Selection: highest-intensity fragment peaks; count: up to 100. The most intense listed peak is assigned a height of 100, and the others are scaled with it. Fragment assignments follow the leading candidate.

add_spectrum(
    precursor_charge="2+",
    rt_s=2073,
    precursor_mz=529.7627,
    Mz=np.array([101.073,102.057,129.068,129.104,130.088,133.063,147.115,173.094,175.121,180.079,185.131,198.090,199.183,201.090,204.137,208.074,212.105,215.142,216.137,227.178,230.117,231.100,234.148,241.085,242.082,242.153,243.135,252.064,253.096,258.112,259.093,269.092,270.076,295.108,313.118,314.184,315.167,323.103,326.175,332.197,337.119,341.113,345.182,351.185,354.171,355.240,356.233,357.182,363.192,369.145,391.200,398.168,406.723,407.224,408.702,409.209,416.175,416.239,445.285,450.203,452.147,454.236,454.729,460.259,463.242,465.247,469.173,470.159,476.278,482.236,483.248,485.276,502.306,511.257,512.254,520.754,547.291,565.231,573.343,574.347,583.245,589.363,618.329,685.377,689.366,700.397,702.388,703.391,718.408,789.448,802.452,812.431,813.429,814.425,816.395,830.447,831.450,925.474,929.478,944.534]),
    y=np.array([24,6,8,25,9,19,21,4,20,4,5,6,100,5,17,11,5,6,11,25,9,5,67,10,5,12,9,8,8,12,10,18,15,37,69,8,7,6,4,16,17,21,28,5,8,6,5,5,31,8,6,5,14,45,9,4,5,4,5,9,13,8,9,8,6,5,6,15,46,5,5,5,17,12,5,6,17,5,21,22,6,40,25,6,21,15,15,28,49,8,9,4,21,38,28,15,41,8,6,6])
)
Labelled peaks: 313.118 = a_4; 234.148 = y_2; 718.408 = y_6; 476.278 = y_4; 589.363 = y_5; 363.192 = y_3; 345.182 = y_3-18; 129.104 = y_1-18; 341.113 = b_4; 147.115 = y_1; 700.397 = y_6-18; 270.076 = b_3; 470.159 = b_5; 452.147 = b_5-18; 258.112 = int GAE; 216.137 = y_2-18; 130.088 = y_1-17; 925.474 = y_9-18; 789.448 = y_7; 252.064 = b_3-18; 463.242 = y_9-18(2+); 323.103 = b_4-18; 520.754 = p-18(2+); 102.057 = E immonium; 583.245 = b_6; 242.082 = a_3; 565.231 = b_6-18
Top candidate: DN[Ammonia-loss]GAEIIESK
Confidence: favoured, 70%

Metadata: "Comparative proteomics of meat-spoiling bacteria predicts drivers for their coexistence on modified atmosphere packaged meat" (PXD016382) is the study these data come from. Sample details: material: bacterial cells; medium: meat simulation medium; time: exponential growth phase. The enzyme used for digestion was trypsin. Acquisition: HCD on Q Exactive HF-X.